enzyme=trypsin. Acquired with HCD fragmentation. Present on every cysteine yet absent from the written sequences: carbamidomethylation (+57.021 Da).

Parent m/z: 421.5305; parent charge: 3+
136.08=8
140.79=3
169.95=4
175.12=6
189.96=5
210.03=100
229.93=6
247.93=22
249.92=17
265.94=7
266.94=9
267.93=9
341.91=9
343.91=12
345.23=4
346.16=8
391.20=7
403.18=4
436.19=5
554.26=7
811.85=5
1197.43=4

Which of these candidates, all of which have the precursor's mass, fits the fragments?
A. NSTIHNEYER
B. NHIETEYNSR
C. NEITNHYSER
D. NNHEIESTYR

Candidate C. Number of matched b and y ions: 1 for A, 1 for B, 5 for C and 1 for D.

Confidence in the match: confident, 99%
What each peak is: immonium Y = 136.08, y1 = 175.12, y5^2 = 346.16, y3 = 391.20, y6^2 = 403.18, y4 = 554.26